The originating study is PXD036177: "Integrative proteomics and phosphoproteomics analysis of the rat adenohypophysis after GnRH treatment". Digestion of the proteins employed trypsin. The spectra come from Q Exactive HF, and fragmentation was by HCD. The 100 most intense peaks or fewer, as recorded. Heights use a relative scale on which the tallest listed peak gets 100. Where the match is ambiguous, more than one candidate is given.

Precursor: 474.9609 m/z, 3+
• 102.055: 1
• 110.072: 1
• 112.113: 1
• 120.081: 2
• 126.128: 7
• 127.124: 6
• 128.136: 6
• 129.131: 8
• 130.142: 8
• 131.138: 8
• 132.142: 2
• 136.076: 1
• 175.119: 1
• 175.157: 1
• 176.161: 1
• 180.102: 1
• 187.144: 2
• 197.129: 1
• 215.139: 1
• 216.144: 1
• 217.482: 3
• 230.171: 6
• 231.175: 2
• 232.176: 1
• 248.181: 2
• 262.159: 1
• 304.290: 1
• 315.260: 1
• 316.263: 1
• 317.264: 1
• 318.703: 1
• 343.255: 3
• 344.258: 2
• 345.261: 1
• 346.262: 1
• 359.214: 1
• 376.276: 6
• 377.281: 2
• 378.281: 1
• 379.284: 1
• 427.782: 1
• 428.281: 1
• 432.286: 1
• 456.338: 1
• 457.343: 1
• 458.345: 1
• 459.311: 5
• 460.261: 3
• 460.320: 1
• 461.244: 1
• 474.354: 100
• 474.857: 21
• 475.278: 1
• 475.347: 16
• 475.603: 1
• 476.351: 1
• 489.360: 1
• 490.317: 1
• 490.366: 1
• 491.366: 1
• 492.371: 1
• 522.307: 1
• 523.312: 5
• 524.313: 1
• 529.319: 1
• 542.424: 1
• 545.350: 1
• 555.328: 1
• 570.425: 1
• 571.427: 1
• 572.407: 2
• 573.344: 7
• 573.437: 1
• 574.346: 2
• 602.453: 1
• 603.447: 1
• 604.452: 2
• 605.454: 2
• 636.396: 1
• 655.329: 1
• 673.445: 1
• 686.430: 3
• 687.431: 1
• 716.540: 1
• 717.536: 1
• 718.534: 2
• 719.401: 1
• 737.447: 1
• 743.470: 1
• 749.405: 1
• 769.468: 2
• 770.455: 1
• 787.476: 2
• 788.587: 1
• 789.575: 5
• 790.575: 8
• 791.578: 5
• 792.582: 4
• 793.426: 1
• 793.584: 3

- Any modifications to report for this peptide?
  Yes, the peptide is modified: a TMT 6/10/11-plex tag on the N-terminus, oxidation on M7 and a TMT 6/10/11-plex tag on K8.

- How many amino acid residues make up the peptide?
  Its length is 8 residues.

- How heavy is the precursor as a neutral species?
  1421.861 Da, obtained as 3 × (m/z − 1.00728).

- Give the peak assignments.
  imm. E 102.06
reporter ion 126.13
reporter ion 127.12
reporter ion 128.14
reporter ion 129.13
reporter ion 130.14
reporter ion 131.14
reporter ion 13C 132.14
tag ion 230.17
tag ion 13C 231.18
tag ion 13C2 232.18
y(2)^2+ 262.16
y(3)^2+ 318.70
b(1) 359.21
y(1) 376.28
y(1) 13C 377.28
y(1) 13C2 378.28
y(1) 13C3 379.28
y(2)-CH4SO 459.31
b(2) 460.26
y(2) 523.31
y(2) 13C 524.31
a(3) 545.35
b(3)-H2O 555.33
b(3) 573.34
b(3) 13C 574.35
y(3) 636.40
y(4)-CH4SO 673.45
b(4) 686.43
b(4) 13C 687.43
y(4) 737.45
b(5)-H2O 769.47
b(5) 787.48

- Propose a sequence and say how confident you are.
    (+229.16)-ETLITIM(+15.99)K(+229.16) - 0.99